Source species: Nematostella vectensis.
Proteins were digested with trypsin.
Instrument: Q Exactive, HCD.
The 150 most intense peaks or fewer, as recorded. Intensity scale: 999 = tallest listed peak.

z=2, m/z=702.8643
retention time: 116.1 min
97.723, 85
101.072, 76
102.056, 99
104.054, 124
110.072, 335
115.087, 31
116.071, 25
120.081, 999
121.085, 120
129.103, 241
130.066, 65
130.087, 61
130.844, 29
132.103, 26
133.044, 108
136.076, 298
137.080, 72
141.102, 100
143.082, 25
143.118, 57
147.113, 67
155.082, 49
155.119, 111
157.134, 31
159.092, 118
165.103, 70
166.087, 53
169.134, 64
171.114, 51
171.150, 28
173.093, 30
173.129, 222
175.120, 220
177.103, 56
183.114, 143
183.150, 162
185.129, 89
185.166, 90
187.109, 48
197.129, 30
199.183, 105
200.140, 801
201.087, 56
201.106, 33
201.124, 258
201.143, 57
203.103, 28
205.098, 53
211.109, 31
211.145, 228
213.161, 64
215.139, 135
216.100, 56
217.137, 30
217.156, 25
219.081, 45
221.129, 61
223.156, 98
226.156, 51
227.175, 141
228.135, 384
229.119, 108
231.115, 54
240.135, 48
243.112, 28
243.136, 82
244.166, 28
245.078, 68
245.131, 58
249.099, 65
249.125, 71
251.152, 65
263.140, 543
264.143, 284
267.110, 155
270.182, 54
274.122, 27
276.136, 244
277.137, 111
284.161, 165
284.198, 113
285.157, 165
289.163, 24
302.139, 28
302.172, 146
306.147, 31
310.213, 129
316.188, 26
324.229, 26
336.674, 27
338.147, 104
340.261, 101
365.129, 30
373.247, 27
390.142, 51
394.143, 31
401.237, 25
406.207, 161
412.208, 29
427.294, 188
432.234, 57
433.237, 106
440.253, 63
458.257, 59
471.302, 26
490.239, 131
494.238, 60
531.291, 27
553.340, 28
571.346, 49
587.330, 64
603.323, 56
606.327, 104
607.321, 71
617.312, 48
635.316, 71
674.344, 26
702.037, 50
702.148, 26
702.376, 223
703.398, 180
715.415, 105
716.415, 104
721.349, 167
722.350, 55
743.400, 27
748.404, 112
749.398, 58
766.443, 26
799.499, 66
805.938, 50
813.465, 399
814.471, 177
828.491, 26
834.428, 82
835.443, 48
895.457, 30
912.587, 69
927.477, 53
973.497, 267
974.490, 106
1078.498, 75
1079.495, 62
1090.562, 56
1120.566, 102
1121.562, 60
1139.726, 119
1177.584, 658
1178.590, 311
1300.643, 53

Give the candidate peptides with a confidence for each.
NIGFC[+57.0215]PILWER (99%)

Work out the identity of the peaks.
102.06: Imm-E | 120.08: Imm-F | 121.09: Imm-F iso1 | 133.04: Imm-C(cam) | 159.09: Imm-W | 175.12: y1 | 200.14: a2 | 211.11: b2-NH3 | 228.14: b2 | 285.16: b3 | 324.23: internal PIL | 365.13: internal GFC[+57.0215] | 490.24: y3 | 603.32: y4 | 813.47: y6 | 814.47: y6 iso1 | 973.50: y7 | 1120.57: y8 | 1121.56: y8 iso1 | 1177.58: y9 | 1178.59: y9 iso1

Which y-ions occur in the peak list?
y1, y3, y4, y6, y7, y8 and y9.

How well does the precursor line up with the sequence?
Against the calculated m/z of 702.8583, the error is +8.6 ppm.

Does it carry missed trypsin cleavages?
There are none.

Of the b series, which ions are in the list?
b2 and b3.